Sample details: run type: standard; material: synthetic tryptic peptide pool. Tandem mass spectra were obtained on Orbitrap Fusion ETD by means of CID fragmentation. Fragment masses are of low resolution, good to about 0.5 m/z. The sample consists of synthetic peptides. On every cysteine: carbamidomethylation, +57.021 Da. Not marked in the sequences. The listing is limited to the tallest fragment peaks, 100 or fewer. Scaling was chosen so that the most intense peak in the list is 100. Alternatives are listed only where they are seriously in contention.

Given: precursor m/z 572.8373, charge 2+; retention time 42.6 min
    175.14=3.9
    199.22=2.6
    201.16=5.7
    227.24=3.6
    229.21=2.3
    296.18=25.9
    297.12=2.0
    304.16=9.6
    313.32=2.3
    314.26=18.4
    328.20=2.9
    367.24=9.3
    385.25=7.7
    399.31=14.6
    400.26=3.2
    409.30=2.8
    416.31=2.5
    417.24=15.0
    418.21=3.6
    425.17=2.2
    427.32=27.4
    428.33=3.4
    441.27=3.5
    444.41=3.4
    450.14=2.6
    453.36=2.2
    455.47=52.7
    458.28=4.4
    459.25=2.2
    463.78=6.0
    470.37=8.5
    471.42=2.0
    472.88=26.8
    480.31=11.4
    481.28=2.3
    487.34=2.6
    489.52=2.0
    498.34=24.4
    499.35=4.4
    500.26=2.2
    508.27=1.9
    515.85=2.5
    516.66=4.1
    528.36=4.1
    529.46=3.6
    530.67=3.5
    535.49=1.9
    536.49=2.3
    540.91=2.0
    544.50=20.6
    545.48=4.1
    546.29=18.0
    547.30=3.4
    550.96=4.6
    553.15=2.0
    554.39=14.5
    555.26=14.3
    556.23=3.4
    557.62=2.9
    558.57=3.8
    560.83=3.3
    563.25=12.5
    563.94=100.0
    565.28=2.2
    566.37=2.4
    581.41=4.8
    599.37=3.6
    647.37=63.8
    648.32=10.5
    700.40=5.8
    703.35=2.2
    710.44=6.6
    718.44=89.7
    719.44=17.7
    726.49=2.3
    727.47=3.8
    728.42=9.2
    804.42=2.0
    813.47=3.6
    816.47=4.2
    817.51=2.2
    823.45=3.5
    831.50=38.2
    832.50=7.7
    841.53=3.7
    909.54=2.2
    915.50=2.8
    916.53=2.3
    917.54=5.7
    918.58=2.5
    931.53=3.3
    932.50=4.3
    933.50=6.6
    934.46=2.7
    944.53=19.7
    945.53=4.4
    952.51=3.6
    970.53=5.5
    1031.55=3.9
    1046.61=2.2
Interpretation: LSLLATEIER - 99%
Modified residues: none
Formula: C50H89N13O17
Calculated mass: 1143.6499 Da
Mass error: +8.8 ppm
Share of listed intensity explained: 67%
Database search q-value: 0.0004
Measured neutral mass: 1143.660 Da
Order taken from the database: none
Annotated peaks: 175.14 is y1 | 201.16 is b2 | 296.18 is b3-H2O | 304.16 is y2 | 314.26 is b3 | 399.31 is a4 | 409.30 is b4-H2O | 417.24 is y3 | 418.21 is y3 isotope | 427.32 is b4 | 428.33 is b4 isotope | 470.37 is a5 | 472.88 is y8 2+ | 480.31 is b5-H2O | 481.28 is b5-H2O isotope | 498.34 is b5 | 499.35 is b5 isotope | 546.29 is y4 | 547.30 is y4 isotope | 563.94 is precursor-H2O 2+ | 581.41 is b6-H2O | 599.37 is b6 | 647.37 is y5 | 648.32 is y5 isotope | 710.44 is b7-H2O | 718.44 is y6 | 719.44 is y6 isotope | 728.42 is b7 | 823.45 is b8-H2O | 831.50 is y7 | 832.50 is y7 isotope | 841.53 is b8 | 944.53 is y8 | 945.53 is y8 isotope | 952.51 is b9-H2O | 970.53 is b9 | 1031.55 is y9